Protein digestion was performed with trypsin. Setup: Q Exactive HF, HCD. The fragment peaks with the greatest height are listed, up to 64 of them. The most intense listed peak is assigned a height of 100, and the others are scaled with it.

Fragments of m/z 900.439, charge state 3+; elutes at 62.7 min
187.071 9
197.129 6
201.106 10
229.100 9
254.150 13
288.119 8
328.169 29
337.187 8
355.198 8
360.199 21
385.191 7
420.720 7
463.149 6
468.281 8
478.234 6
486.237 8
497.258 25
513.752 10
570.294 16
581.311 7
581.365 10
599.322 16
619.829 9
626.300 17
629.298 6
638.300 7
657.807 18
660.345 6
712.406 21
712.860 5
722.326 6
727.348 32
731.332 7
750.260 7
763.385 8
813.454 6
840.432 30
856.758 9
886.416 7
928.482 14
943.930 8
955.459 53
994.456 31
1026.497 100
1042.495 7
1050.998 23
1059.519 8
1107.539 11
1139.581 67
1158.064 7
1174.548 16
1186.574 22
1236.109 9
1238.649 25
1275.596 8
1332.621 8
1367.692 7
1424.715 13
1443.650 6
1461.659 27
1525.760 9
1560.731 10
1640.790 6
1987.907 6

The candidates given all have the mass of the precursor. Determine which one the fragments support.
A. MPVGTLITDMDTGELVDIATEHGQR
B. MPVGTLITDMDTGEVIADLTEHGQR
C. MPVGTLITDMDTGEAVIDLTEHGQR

B
Match counts for b and y ions: 36 for A, 43 for B and 38 for C.

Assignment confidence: 85%
Could also be: PMVGTLITDMDTGEVIADLTEHGQR [15%]
Ion assignments, taking the likeliest candidate: 1026.497 [y9], 1139.581 [y10], 955.459 [y8], 727.348 [y6], 994.456 [y18^2+], 840.432 [y7], 328.169 [b3], 1461.659 [b14], 1238.649 [y11], 497.258 [y4], 1050.998 [y19^2+], 1186.574 [y22^2+], 712.406 [b7], 360.199 [y3], 626.300 [y5], 1174.548 [b11], 570.294 [y10^2+], 599.322 [b6], 928.482 [b9], 1424.715 [y13], 254.150 [int PVG], 1107.539 [y20^2+], 513.752 [y9^2+], 201.106 [a2], 1560.731 [b15], 581.365 [int PVGTLI], 229.100 [b2], 1236.109 [y23^2+], 1525.760 [y14], 187.071 [int GE], 856.758 [y24^3+], 619.829 [y11^2+], 468.281 [int PVGTL], 1332.621 [b13], 943.930 [y17^2+], 355.198 [int PVGT], 288.119 [int TGE], 1059.519 [b10], 1275.596 [b12], 486.237 [b5], 763.385 [y14^2+], 581.311 [b6-H2O], 1367.692 [y12], 886.416 [y16^2+], 385.191 [b4], 420.720 [y7^2+], 1158.064 [y21^2+], 1640.790 [y15], 463.149 [int TDMD], 1443.650 [b14-H2O], 197.129 [int PV], 813.454 [b8], 478.234 [y8^2+], 1987.907 [y18], 712.860 [y13^2+]